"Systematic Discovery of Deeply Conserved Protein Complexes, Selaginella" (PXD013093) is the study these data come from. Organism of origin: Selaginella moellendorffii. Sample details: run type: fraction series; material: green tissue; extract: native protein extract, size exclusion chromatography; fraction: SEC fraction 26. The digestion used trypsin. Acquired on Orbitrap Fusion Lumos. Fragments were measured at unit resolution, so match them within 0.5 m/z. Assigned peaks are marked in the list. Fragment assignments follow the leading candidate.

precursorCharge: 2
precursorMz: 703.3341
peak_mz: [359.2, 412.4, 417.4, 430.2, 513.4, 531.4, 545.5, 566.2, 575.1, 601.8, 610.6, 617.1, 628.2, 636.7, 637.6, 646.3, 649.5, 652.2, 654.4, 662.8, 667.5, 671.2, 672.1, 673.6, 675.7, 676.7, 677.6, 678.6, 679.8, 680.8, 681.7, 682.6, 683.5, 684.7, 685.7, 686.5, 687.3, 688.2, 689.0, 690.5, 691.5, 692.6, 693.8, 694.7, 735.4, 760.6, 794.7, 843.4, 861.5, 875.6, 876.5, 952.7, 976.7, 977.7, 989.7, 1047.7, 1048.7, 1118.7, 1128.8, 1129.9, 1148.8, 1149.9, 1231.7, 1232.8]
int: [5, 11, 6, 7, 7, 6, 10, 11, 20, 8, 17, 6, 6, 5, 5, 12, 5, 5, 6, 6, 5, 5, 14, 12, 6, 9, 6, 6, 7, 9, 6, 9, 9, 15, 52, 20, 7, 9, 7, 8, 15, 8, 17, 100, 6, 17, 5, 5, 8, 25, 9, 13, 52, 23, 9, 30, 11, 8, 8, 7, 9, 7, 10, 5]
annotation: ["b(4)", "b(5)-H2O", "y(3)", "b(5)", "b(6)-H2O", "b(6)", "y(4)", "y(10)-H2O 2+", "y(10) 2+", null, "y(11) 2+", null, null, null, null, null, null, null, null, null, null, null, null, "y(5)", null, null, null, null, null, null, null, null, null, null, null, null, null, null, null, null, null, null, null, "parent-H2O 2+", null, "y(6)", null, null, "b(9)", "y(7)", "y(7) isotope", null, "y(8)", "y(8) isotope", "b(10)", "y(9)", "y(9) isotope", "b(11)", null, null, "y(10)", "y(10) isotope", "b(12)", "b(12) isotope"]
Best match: DAATATDSQQELR
Probability correct: 99%
Modified residues: none; Formula: C55H92N18O25; Matched intensity: 55%; Bonds covered: 11 of 12; Protein match: Uroporphyrinogen decarboxylase (SELMODRAFT_438672, D8QYN6)